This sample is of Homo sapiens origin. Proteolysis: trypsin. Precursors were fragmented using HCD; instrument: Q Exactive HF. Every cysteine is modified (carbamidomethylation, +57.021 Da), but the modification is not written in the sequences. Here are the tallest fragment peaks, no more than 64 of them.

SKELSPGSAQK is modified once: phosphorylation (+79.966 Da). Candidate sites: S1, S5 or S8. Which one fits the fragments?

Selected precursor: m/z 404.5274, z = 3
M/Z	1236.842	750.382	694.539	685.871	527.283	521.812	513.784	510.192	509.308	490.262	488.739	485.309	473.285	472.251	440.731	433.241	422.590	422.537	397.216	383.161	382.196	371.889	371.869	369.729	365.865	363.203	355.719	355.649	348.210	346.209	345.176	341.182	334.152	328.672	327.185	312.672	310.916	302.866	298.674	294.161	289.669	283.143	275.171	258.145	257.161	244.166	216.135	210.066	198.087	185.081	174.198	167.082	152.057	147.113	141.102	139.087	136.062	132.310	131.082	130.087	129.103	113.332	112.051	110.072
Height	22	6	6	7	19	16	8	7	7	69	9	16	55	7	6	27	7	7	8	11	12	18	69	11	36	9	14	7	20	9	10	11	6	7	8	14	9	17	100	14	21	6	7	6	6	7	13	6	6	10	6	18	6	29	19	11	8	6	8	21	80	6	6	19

SKELS[+79.9663]PGSAQK, modified at S5. Placement on S5 fits y6^2 at 294.161, y4 at 433.241 and y5 at 490.262; placement on S8 does not. Placement on S5 fits b2 at 216.135 and b3 at 345.176; placement on S1 does not.

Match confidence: 0.99
Peak labels:
- 129.103: y1-H2O
- 130.087: y1-NH3
- 147.113: y1
- 216.135: b2
- 257.161: y2-H2O
- 258.145: y2-NH3
- 275.171: y2
- 294.161: y6^2
- 312.672: b6-H3PO4^2
- 328.672: y7-H3PO4^2
- 341.182: b7-H3PO4^2
- 345.176: b3
- 346.209: y3
- 371.869: precursor-H3PO4^3
- 433.241: y4
- 472.251: y5-H2O
- 490.262: y5
- 513.784: y10-H3PO4^2
- 527.283: b5-H3PO4